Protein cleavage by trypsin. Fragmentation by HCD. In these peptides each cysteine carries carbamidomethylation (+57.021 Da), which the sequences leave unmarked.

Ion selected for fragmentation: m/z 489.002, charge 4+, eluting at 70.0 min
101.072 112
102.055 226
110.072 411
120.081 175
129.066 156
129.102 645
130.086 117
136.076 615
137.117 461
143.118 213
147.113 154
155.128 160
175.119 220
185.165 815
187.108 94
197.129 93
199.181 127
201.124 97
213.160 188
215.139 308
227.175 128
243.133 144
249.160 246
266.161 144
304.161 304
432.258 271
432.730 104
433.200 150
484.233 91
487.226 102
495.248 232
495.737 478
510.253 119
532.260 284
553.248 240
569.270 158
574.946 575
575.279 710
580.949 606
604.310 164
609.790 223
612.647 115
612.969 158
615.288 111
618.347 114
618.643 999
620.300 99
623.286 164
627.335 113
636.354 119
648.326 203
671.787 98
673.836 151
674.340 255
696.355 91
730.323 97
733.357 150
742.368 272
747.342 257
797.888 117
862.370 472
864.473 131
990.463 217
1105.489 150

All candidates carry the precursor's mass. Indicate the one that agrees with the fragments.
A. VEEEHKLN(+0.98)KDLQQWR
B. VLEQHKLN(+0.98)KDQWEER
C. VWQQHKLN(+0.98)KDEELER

Pick B, VLEQHKLN(+0.98)KDQWEER. Totals of matched b and y ions: 2 for A, 16 for B and 3 for C.

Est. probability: 99%
Assignments:
- 101.072: imm Q
- 102.055: imm E
- 110.072: imm H
- 175.119: y1
- 185.165: a2
- 213.160: b2
- 215.139: int(LE-CO)
- 243.133: int(LE)
- 266.161: int(HK)
- 304.161: y2
- 433.200: y3
- 487.226: y7-NH3++
- 495.248: y11+++
- 495.737: y7++
- 553.248: y8++
- 580.949: y13+++
- 609.790: y9++
- 618.643: y14+++
- 673.836: y10++
- 730.323: y5-NH3
- 733.357: y11-H2O++
- 742.368: y11++
- 747.342: y5
- 797.888: y12-NH3++
- 862.370: y6
- 990.463: y7
- 1105.489: y8